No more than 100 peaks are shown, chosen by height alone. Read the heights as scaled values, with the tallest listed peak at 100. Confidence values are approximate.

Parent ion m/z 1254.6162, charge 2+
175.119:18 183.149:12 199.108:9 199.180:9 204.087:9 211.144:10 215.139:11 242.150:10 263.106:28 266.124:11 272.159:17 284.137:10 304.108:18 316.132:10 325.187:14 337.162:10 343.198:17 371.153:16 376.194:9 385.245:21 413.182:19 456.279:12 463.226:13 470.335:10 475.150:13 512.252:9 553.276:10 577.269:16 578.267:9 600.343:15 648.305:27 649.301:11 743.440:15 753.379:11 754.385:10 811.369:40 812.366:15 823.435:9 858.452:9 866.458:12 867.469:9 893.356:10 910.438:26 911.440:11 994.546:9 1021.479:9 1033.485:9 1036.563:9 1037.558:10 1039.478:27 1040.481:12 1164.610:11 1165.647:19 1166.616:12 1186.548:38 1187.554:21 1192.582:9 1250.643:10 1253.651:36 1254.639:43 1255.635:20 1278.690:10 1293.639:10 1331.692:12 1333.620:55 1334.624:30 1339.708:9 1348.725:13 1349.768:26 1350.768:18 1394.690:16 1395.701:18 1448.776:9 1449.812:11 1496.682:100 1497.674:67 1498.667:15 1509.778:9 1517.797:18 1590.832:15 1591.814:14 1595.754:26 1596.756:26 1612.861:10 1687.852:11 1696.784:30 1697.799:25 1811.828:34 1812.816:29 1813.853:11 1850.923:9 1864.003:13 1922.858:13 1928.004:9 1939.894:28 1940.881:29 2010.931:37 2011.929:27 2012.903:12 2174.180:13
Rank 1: LLTGLAQDTVYFFEVYANSGSGR (probable, 90%)
Modifications: none | Monoisotopic mass: 2507.2333 Da | Share of listed intensity explained: 52% | Bonds covered: 17 of 22 | Precursor neutral mass: 2507.218 Da | Order taken from the database: L1-G4, G20-G22
Matched peaks: 1496.682 y13+ | 1497.674 y13+ M+1 | 1333.620 y12+ | 811.369 y8+ | 1186.548 y11+ | 2010.931 y18+ | 1811.828 y16+ | 1696.784 y15+ | 1334.624 y12+ M+1 | 1812.816 y16+ M+1 | 1939.894 y17+ | 1039.478 y10+ | 2011.929 y18+ M+1 | 648.305 y7+ | 1595.754 y14+ | 910.438 y9+ | 1596.756 y14+ M+1 | 1697.799 y15+ M+1 | 385.245 b4+ | 1187.554 y11+ M+1 | 175.119 y1+ | 272.159 LTG internal | 343.198 TGLA internal | 577.269 y6+ | 812.366 y8+ M+1 | 1498.667 y13+ M+2 | 1922.858 y17-NH3+ | 463.226 y5+ | 1040.481 y10+ M+1 | 215.139 LT internal | 911.440 y9+ M+1 | 242.150 GLA internal | 376.194 y4+ | 1021.479 y10-H2O+ | 994.546 b10-H2O+ | 199.180 a2+

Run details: This one is from Pocillopora acuta. Recorded for this sample: material: whole larvae (pool of 10); time: stage 4 settler. The proteins were cleaved with trypsin. The peptide ions were fragmented by HCD; the mass spectrometer was Q Exactive HF.